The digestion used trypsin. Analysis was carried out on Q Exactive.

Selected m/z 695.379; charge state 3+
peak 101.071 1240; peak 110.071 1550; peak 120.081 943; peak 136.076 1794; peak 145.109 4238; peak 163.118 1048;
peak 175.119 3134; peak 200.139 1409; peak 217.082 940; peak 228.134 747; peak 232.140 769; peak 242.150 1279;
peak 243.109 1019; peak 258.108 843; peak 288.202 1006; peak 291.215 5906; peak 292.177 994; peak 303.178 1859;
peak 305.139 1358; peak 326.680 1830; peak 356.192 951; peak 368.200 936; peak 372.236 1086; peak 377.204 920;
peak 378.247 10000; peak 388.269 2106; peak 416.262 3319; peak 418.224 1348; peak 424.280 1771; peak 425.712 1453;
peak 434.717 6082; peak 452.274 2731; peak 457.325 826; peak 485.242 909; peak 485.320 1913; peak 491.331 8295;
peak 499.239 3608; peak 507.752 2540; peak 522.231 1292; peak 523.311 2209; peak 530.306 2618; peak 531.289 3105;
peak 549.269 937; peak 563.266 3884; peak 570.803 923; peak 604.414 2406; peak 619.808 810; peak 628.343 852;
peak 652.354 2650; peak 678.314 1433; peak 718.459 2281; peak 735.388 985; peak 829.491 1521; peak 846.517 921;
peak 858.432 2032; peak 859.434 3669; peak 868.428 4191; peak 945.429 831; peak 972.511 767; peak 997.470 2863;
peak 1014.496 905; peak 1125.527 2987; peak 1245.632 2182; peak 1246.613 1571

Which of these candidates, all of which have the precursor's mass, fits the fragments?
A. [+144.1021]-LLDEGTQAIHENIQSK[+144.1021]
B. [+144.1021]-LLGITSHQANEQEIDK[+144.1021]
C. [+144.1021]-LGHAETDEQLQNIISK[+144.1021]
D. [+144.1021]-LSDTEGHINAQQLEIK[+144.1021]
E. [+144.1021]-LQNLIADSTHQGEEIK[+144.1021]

[+144.1021]-LGHAETDEQLQNIISK[+144.1021] (C). Matched b and y ion counts: 4 for A, 1 for B, 18 for C, 1 for D and 1 for E.

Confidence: near certain, 99%
Peak assignments:
| m/z | ion |
|---|---|
| 101.07 | immonium Q |
| 110.07 | immonium H |
| 145.11 | whole tag |
| 200.14 | int. NI-28 |
| 217.08 | int. TD |
| 228.13 | int. NI |
| 242.15 | int. QL |
| 243.11 | int. QN |
| 258.11 | int. EQ |
| 291.22 | y1 |
| 326.68 | b5^2 |
| 356.19 | int. LQN |
| 368.20 | b6-18^2 |
| 377.20 | b6^2 |
| 378.25 | y2 |
| 424.28 | a3 |
| 425.71 | b7-18^2 |
| 434.72 | b7^2 |
| 452.27 | b3 |
| 491.33 | y3 |
| 499.24 | b8^2 |
| 523.31 | b4 |
| 563.27 | b9^2 |
| 604.41 | y4 |
| 619.81 | b10^2 |
| 652.35 | b5 |
| 718.46 | y5 |
| 735.39 | b6-18 |
| 829.49 | y6-17 |
| 846.52 | y6 |
| 868.43 | b7 |
| 997.47 | b8 |
| 1125.53 | b9 |